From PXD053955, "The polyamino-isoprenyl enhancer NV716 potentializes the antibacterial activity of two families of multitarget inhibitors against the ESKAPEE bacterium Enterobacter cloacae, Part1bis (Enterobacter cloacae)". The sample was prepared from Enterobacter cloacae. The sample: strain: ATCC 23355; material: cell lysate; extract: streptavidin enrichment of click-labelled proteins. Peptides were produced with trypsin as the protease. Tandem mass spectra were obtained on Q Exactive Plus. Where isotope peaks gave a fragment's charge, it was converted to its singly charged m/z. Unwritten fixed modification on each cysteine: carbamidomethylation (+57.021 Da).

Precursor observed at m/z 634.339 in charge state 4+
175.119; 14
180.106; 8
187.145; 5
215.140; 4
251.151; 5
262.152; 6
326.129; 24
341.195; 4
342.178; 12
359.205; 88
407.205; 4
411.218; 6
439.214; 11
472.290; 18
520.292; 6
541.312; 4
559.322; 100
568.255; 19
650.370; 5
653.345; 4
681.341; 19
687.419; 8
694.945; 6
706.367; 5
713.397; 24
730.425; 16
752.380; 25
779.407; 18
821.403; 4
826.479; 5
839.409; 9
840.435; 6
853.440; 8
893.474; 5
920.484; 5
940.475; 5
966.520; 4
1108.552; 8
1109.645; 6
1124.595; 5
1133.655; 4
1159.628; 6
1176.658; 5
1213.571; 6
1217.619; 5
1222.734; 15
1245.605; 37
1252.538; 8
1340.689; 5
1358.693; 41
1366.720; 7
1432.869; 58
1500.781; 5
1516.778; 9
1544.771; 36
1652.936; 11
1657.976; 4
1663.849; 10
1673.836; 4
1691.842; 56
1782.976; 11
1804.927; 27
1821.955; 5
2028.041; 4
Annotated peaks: 175.119 -> y1 +R, 262.152 -> y2 +S, 359.205 -> y3 +P, 180.106 -> y3++, 472.290 -> y4 +L, 559.322 -> y5 +S, 730.425 -> y6 +K[+43.0058], 1176.658 -> y9 +WFL, 1782.976 -> y15, 326.129 -> b3 +MGH, 439.214 -> b4 +I, 568.255 -> b5 +E, 681.341 -> b6 +L, 752.380 -> b7 +A, 839.409 -> b8 +S, 1108.552 -> b11 +PTA, 1245.605 -> b12 +H, 1358.693 -> b13 +I, 1544.771 -> b14 +W, 1691.842 -> b15 +F, 1804.927 -> b16 +L, 341.195 -> y3-H2O, 342.178 -> y3-NH3, 541.312 -> y5-H2O, 713.397 -> y6-NH3, 826.479 -> y7-NH3, 1159.628 -> y9-NH3, 821.403 -> b8-H2O, 1340.689 -> b13-H2O, 1673.836 -> b15-H2O, 411.218 -> a4, 653.345 -> a6, 1217.619 -> a12, 1516.778 -> a14, 1663.849 -> a15, 251.151 -> internal HI, 407.205 -> internal PTAH, 520.292 -> internal PTAHI, 706.367 -> internal PTAHIW
Likeliest peptide: MGHIELASPTAHIWFLK[+43.0058]SLPSR
Est. probability: 90%
Not ruled out: none in contention
Matched intensity: 76%
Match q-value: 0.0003
Protein's organism: Enterobacter cloacae
Neutral mass: 2533.327 Da
Order not shown by the fragments: M1-H3, P9-A11